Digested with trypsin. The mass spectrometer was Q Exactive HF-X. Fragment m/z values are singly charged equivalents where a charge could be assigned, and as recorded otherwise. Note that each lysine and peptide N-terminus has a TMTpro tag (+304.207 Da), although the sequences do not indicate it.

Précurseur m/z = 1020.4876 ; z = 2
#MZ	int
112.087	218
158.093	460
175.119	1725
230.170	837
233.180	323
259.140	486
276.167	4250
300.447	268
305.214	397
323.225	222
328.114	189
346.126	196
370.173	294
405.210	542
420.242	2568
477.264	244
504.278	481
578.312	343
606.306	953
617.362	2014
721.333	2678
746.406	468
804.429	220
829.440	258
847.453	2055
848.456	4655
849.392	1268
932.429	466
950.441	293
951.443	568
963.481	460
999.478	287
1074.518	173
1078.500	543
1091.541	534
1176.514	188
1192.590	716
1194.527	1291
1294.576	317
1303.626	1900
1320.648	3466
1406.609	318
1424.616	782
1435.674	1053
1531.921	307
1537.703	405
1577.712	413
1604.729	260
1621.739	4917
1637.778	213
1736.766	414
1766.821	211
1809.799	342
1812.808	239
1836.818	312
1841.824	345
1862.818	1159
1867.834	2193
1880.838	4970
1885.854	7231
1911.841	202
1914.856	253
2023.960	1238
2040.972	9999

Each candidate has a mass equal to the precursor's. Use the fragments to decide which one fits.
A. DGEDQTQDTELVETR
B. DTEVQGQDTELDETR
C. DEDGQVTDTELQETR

A
b and y ions matched to peaks: 15 for A, 4 for B and 6 for C.

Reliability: very high, 99%
Explained peaks: 112.087 imm(R-NH3) | 158.093 y1-NH3 | 175.119 y1 | 259.140 y2-NH3 | 276.167 y2 | 305.214 tag ion | 328.114 internal DTE-H2O | 346.126 internal DTE | 405.210 y3 | 420.242 b1 | 477.264 b2 | 504.278 y4 | 578.312 a3 | 606.306 b3 | 617.362 y5 | 721.333 b4 | 746.406 y6 | 829.440 y7-H2O | 847.453 y7 | 849.392 b5 | 932.429 b6-H2O | 950.441 b6 | 1078.500 b7 | 1294.576 b9